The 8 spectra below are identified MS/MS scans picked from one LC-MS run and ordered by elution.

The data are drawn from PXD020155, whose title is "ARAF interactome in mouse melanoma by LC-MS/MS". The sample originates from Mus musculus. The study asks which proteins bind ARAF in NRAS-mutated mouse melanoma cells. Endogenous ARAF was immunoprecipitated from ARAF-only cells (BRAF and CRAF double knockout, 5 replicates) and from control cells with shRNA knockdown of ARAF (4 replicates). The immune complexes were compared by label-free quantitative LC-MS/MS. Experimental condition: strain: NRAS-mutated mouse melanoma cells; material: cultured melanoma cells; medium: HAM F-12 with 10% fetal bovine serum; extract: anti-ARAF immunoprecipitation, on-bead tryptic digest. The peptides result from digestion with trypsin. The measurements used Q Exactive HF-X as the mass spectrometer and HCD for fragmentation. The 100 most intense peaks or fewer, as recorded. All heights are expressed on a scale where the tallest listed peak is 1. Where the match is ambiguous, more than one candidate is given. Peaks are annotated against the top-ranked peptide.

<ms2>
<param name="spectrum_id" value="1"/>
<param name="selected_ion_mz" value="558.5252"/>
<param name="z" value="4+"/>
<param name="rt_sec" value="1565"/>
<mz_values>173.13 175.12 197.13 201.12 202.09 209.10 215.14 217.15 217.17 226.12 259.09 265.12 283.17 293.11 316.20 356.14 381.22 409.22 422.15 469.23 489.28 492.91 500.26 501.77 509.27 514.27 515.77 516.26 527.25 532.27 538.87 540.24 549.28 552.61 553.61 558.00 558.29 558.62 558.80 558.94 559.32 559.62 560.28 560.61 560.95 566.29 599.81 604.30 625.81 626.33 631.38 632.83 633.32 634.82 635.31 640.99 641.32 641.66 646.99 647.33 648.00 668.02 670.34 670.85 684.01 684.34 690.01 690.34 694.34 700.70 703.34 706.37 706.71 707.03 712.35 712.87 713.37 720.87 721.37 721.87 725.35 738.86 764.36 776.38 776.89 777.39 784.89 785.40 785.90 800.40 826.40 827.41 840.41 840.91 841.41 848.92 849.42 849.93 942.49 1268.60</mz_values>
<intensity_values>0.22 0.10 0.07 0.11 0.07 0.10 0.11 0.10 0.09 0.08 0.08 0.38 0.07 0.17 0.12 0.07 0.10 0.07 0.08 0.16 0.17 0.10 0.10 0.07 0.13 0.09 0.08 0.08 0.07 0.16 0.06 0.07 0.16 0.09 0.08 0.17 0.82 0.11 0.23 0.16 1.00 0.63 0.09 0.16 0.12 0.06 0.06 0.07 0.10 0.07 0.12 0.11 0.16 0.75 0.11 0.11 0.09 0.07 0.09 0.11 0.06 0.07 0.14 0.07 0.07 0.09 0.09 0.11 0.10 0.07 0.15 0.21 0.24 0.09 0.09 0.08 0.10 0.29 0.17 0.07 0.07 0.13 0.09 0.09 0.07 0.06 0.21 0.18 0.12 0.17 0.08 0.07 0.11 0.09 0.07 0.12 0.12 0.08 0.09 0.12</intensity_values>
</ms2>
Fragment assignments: y5 at 631.38 | y5++ at 316.20 | y11++ at 634.82 | y12++ at 670.34 | y13++ at 720.87 | y14++ at 784.89 | y15++ at 848.92 | y15+++ at 566.29 | y17+++ at 646.99 | y18+++ at 690.01 | b2 at 293.11 | b3 at 422.15 | y11-H2O++ at 625.81 | y13-NH3++ at 712.35 | y14-NH3++ at 776.38 | y15-NH3++ at 840.41 | a2 at 265.12 | y11++ iso1 at 635.31 | y17+++ iso1 at 647.33 | y12++ iso1 at 670.85 | y18+++ iso1 at 690.34 | y13++ iso1 at 721.37 | y13++ iso2 at 721.87 | y14-NH3++ iso1 at 776.89 | y14-NH3++ iso2 at 777.39 | y15-NH3++ iso1 at 840.91 | y15-NH3++ iso2 at 841.41 | y15++ iso1 at 849.42 | y15++ iso2 at 849.93
Best hit: YEELQQTAGRHGDDLRNTK (prob. 99%)
Modifications: none
Molecular formula: C92H147N31O34
Calculated monoisotopic mass: 2230.0727 Da

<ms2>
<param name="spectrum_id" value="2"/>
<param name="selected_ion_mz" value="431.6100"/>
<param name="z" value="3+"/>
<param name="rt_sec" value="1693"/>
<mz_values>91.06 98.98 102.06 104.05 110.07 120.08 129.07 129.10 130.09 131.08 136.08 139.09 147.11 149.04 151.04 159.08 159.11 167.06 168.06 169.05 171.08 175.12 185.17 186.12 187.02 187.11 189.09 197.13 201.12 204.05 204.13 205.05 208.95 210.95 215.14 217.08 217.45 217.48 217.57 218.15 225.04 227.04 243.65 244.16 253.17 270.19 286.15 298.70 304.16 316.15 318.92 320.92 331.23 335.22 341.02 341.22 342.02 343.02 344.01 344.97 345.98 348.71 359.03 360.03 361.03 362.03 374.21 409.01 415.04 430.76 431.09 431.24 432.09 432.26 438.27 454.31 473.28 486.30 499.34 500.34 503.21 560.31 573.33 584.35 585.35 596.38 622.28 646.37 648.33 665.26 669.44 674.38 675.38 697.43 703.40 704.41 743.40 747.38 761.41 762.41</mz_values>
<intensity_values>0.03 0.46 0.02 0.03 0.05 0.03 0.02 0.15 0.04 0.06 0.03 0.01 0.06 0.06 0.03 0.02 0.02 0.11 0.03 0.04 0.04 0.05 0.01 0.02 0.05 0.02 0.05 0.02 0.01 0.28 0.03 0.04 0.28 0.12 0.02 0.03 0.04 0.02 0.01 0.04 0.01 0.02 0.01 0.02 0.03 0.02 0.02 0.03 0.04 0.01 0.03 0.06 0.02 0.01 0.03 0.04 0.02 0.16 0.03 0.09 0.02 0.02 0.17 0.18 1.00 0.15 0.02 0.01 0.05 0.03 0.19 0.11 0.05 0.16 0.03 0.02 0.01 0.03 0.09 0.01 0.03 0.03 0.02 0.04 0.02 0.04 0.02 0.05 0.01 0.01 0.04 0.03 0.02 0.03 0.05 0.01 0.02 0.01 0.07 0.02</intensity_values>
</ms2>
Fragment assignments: y1 at 175.12 | y4 at 499.34 | y5 at 596.38 | y5++ at 298.70 | b6 at 584.35 | b7 at 697.43 | a7 at 669.44 | y4 iso1 at 500.34 | b6 iso1 at 585.35
Best hit: LIRGGSLPPVKR (prob. 90%)
Modifications: none
Molecular formula: C58H105N19O14
Calculated monoisotopic mass: 1291.8088 Da
Protein: Metastasis-associated protein MTA1 (Mta1, Q8K4B0)
Species: Mus musculus

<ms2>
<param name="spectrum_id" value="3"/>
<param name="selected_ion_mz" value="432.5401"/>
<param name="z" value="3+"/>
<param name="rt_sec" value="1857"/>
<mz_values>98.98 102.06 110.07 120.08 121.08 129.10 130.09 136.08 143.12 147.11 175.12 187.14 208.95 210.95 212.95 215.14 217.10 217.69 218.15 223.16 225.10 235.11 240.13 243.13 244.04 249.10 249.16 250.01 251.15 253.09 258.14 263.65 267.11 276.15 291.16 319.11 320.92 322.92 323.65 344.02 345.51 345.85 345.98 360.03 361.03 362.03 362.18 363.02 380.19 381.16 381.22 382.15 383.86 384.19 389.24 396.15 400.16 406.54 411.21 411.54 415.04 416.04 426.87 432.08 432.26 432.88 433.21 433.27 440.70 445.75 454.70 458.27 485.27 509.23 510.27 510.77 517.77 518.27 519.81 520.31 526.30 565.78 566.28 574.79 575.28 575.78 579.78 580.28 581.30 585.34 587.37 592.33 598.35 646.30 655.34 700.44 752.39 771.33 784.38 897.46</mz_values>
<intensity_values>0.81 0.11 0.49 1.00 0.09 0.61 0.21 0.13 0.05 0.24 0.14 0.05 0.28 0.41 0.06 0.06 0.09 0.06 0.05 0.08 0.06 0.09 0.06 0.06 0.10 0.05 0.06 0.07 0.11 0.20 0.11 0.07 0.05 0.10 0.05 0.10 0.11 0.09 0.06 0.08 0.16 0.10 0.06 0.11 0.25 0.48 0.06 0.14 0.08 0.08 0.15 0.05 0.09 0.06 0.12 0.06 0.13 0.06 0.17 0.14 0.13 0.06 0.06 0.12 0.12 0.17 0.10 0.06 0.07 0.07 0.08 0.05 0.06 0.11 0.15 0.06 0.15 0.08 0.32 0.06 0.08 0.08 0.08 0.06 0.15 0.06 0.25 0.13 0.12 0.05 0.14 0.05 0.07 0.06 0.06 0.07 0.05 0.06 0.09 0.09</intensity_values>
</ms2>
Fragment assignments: y1 at 175.12 | y4 at 458.27 | y6++ at 381.22 | y7++ at 445.75 | y8++ at 510.27 | y9++ at 574.79 | y9-H2O++ at 565.78 | precursor-CH4SO+++ at 411.21 | precursor-NH3+++ at 426.87 | immonium E at 102.06 | immonium F at 120.08 | immonium F iso1 at 121.08 | precursor-CH4SO+++ iso1 at 411.54 | y8++ iso1 at 510.77 | y9-H2O++ iso1 at 566.28
Best hit: M(+15.99)EEEFRSPVR (prob. 99%)
Modifications: oxidation on M1
Molecular formula: C54H86N16O19S
Calculated monoisotopic mass: 1294.5976 Da
Protein: E3 ubiquitin-protein ligase MYCBP2 (Mycbp2, Q7TPH6)
Species: Mus musculus

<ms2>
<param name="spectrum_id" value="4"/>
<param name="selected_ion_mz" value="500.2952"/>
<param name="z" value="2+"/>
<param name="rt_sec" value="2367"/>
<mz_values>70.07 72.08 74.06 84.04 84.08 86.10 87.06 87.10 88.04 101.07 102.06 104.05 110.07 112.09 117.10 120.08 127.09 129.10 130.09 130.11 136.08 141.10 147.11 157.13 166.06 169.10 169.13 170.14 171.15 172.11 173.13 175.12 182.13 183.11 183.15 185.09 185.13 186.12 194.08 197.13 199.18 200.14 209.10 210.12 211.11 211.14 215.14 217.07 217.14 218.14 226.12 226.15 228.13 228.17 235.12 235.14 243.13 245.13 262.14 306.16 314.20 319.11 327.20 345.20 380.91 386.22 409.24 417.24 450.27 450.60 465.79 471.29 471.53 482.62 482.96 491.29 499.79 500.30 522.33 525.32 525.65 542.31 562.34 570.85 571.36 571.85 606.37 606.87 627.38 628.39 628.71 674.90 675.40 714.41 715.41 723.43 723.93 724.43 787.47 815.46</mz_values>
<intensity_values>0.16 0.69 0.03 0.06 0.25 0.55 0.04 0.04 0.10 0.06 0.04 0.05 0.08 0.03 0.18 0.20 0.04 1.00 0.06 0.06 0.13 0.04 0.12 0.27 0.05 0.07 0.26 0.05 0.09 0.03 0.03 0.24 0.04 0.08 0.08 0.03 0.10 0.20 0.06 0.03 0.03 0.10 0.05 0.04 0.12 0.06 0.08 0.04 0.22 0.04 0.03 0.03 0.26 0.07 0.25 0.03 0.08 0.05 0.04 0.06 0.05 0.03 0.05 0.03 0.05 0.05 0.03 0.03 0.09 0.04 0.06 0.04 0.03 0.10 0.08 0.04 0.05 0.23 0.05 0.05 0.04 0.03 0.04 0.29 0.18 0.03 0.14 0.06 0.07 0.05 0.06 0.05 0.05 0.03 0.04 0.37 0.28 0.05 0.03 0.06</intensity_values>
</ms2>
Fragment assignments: y1 at 147.11 | y5 at 417.24 | y7 at 627.38 | y7++ at 314.20 | y8 at 714.41 | y9 at 815.46 | b2 at 185.13 | y1-H2O at 129.10 | y1-NH3 at 130.09 | y2-H2O at 200.14 | a2 at 157.13 | precursor-H2O++ at 491.29 | precursor++ at 500.30 | immonium P at 70.07 | immonium T at 74.06 | immonium K-NH3 at 84.08 | immonium L/I at 86.10 | immonium L/I iso1 at 87.10 | y1-H2O iso1 at 130.11 | y7 iso1 at 628.39
Best hit: AITSPLAAGAK (prob. 99%)
Modifications: none
Molecular formula: C44H78N12O14
Calculated monoisotopic mass: 998.5760 Da
Protein: High mobility group protein 2-like 1 (Hmgxb4, Q80Y32)
Species: Mus musculus

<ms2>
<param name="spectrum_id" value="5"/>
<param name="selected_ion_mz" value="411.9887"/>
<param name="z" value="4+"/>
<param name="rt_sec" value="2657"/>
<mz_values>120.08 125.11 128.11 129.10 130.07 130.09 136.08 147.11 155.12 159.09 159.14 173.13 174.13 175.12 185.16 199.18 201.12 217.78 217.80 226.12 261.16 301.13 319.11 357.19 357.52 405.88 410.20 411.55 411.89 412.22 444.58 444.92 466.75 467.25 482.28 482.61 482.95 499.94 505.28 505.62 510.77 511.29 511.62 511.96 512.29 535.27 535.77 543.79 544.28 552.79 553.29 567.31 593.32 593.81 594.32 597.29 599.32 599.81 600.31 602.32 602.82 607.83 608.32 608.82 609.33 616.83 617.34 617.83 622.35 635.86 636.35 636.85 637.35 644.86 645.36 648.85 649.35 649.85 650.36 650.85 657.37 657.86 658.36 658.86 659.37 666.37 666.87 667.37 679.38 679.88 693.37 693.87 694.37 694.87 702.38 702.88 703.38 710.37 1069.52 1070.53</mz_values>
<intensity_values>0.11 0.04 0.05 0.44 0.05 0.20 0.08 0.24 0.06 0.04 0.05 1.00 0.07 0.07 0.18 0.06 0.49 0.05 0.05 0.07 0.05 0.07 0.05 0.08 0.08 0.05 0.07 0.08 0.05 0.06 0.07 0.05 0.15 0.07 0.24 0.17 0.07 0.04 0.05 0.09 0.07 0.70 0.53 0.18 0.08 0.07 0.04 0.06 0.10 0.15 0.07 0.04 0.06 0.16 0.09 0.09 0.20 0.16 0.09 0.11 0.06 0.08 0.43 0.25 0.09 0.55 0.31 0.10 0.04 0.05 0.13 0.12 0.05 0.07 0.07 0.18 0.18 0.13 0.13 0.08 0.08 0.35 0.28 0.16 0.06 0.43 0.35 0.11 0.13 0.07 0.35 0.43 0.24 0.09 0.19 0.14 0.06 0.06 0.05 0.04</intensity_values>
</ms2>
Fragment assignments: y1 at 147.11 | y2 at 261.16 | y10++ at 616.83 | y11++ at 666.37 | y11+++ at 444.58 | y12+++ at 482.28 | y13+++ at 511.29 | b2 at 201.12 | y1-H2O at 129.10 | y1-NH3 at 130.09 | y10-NH3++ at 608.32 | y11-NH3++ at 657.86 | a2 at 173.13 | immonium Y at 136.08 | immonium W at 159.09 | a2 iso1 at 174.13 | y11+++ iso1 at 444.92 | y12+++ iso1 at 482.61 | y12+++ iso2 at 482.95 | y13+++ iso1 at 511.62 | y13+++ iso2 at 511.96 | y13+++ iso3 at 512.29 | y10-NH3++ iso1 at 608.82 | y10-NH3++ iso2 at 609.33 | y10++ iso1 at 617.34 | y11-NH3++ iso1 at 658.36 | y11-NH3++ iso2 at 658.86 | y11-NH3++ iso3 at 659.37 | y11++ iso1 at 666.87 | y11++ iso2 at 667.37
Best hit: LSIVPVRRGYWGNK (prob. 99%)
Modifications: none
Molecular formula: C76H121N23O18
Calculated monoisotopic mass: 1643.9260 Da
Protein: Small ribosomal subunit protein uS5 (Rps2, P25444)
Species: Mus musculus

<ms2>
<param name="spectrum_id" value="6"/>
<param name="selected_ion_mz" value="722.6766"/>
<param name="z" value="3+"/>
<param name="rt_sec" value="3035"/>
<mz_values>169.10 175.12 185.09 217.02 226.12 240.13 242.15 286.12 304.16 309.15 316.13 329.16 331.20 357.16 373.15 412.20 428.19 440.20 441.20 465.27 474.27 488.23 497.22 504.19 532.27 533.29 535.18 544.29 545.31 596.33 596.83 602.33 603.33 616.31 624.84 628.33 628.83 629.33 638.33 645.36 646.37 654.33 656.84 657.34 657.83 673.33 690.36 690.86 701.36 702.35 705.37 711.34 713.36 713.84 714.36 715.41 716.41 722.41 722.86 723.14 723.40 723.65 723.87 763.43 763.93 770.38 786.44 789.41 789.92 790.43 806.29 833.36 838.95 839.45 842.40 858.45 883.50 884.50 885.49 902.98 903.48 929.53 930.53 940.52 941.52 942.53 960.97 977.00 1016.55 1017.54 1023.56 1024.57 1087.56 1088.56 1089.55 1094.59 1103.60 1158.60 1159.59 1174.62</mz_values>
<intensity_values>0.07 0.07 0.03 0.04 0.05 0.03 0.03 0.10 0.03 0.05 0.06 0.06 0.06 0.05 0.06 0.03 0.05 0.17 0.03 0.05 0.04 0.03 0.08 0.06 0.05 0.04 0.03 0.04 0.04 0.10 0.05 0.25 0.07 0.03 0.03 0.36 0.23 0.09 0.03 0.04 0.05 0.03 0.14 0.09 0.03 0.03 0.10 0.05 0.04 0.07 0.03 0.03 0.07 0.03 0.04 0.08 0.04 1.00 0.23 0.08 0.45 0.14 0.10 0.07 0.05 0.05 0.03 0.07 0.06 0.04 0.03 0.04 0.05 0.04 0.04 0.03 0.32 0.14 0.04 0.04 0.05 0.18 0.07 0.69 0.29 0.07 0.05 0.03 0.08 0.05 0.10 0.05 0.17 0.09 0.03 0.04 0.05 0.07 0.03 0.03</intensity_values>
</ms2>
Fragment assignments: y3 at 331.20 | y5 at 533.29 | y6 at 646.37 | y9 at 929.53 | y9++ at 465.27 | y10 at 1016.55 | y11 at 1103.60 | y12 at 1174.62 | b5 at 535.18 | b8-H2O at 806.29 | y9 iso1 at 930.53 | y10 iso1 at 1017.54
Best hit: DSM(+15.99)NATSTPAASSPSVLTTPSK (prob. 90%)
Modifications: oxidation on M3
Molecular formula: C88H148N24O37S
Calculated monoisotopic mass: 2165.0158 Da
Protein: Protein HIRA (Hira, Q61666)
Species: Mus musculus
Probable co-eluting peptide: MGPAM(+15.99)GPALGAGIER (2+), giving y1 at 175.12 | b3 at 286.12 | y2 at 304.16 | b4 at 357.16 | y4 at 474.27 | b5 at 504.19 | y5 at 545.31 | y6 at 602.33 | y7 at 715.41 | y8 at 786.44 | y9 at 883.50 | y10 at 940.52 | y11 at 1087.56 | y12 at 1158.60

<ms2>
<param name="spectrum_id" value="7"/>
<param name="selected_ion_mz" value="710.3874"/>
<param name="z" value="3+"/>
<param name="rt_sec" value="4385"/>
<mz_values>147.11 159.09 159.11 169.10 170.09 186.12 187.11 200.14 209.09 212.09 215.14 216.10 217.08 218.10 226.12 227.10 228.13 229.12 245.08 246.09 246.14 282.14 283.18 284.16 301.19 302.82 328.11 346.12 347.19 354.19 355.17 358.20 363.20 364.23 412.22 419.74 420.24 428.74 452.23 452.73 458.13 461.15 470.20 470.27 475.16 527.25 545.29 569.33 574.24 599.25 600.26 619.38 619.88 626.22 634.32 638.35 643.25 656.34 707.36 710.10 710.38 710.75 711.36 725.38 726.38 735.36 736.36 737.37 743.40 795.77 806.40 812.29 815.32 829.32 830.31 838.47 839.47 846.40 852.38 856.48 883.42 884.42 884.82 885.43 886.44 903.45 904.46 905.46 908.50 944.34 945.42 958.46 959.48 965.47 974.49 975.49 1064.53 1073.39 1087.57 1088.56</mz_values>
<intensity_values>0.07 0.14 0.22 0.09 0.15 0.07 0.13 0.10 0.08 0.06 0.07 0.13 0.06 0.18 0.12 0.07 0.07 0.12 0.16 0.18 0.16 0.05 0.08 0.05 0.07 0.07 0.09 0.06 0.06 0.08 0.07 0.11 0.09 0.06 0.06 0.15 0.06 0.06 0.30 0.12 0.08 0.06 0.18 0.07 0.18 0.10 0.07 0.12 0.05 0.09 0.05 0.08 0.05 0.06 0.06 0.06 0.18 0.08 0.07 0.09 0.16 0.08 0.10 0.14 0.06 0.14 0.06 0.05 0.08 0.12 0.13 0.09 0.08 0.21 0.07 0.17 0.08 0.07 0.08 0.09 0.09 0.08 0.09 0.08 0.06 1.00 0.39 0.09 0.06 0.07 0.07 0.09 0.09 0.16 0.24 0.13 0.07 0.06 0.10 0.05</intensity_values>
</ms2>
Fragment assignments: y1 at 147.11 | y6 at 634.32 | y7 at 735.36 | y8 at 806.40 | y9 at 903.45 | y9++ at 452.23 | y10 at 974.49 | y11 at 1087.57 | b2 at 187.11 | b3 at 284.16 | y2-H2O at 200.14 | b2-H2O at 169.10 | b7-H2O at 638.35 | a2 at 159.11 | precursor+++ at 710.38 | int(PTTVAV) at 569.33 | y9++ iso1 at 452.73 | y7 iso1 at 736.36 | y7 iso2 at 737.37 | y9 iso1 at 904.46 | y9 iso2 at 905.46 | y10 iso1 at 975.49
Best hit: SVPTTVAVSSLLAPATNQSSAK (prob. 90%)
Modifications: none
Molecular formula: C91H157N25O33
Calculated monoisotopic mass: 2128.1376 Da
Protein: E3 ubiquitin-protein ligase ZNF598 (Znf598, Q80YR4)
Species: Mus musculus

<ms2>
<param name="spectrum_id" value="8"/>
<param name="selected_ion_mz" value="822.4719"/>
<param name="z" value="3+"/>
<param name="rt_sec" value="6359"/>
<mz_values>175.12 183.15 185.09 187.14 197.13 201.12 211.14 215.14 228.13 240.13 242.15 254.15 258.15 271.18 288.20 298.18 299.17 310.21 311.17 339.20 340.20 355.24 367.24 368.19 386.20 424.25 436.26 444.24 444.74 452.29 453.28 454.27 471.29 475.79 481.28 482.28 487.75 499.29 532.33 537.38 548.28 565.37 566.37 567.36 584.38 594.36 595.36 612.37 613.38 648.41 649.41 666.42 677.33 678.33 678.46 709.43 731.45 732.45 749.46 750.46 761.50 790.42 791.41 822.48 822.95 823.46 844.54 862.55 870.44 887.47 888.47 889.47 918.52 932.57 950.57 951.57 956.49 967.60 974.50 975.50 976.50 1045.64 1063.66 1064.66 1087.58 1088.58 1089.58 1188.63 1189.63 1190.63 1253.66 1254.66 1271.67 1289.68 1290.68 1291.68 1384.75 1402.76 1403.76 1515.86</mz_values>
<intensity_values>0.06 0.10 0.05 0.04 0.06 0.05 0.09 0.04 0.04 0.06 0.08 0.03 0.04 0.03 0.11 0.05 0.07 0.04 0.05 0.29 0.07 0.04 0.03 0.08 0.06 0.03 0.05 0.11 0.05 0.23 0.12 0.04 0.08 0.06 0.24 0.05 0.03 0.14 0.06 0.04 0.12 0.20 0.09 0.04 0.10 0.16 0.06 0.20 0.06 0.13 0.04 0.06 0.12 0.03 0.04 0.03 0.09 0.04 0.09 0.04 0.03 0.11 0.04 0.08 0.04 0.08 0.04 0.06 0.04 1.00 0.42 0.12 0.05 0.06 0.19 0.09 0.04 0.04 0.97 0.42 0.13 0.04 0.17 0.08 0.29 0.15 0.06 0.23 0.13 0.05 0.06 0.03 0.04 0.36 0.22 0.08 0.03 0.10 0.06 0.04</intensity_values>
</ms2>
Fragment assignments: y1 at 175.12 | y2 at 288.20 | y4 at 548.28 | y5 at 677.33 | y6 at 790.42 | y7 at 887.47 | y7++ at 444.24 | y8 at 974.50 | y8++ at 487.75 | y9 at 1087.58 | y10 at 1188.63 | y11 at 1289.68 | y12 at 1402.76 | y13 at 1515.86 | b3 at 242.15 | b4 at 299.17 | b5 at 386.20 | b6 at 499.29 | b7 at 612.37 | b8 at 709.43 | b10 at 950.57 | b11 at 1063.66 | y2-NH3 at 271.18 | y7-NH3 at 870.44 | y8-H2O at 956.49 | y11-H2O at 1271.67 | y12-H2O at 1384.75 | y16-H2O++ at 918.52 | b5-H2O at 368.19 | b6-H2O at 481.28 | b7-H2O at 594.36 | b10-H2O at 932.57 | b11-H2O at 1045.64 | a6 at 471.29 | a7 at 584.38 | precursor+++ at 822.48 | int(IP-CO) at 183.15 | int(SP) at 185.09 | int(LT-CO) at 187.14 | int(LT-H2O) at 197.13 | int(SI) at 201.12 | int(IP) at 211.14 | int(LT) at 215.14 | int(GLG) at 228.13 | int(LGS-H2O) at 240.13 | int(LGS) at 258.15 | int(LSP) at 298.18 | int(PLQ) at 339.20 | int(LQL) at 355.24 | int(IPLQ) at 452.29 | int(PLQLL) at 565.37 | int(PLQLLT) at 666.42 | y7++ iso1 at 444.74 | b6-H2O iso1 at 482.28 | int(PLQLL) iso1 at 566.37 | b7-H2O iso1 at 595.36 | b7 iso1 at 613.38 | y5 iso1 at 678.33 | y7 iso1 at 888.47 | y7 iso2 at 889.47 | b10 iso1 at 951.57 | y8 iso1 at 975.50 | y8 iso2 at 976.50 | b11 iso1 at 1064.66 | y9 iso1 at 1088.58 | y9 iso2 at 1089.58 | y10 iso1 at 1189.63 | y10 iso2 at 1190.63 | y11 iso1 at 1290.68 | y11 iso2 at 1291.68 | y12 iso1 at 1403.76
Best hit: AGLGSIIPLQLLTTLSPLEMELR (prob. 99%)
Modifications: none
Molecular formula: C111H193N27O33S
Calculated monoisotopic mass: 2464.3975 Da
Protein: HECT domain E3 ubiquitin protein ligase 4 (Hectd4, E9Q2E4)
Species: Mus musculus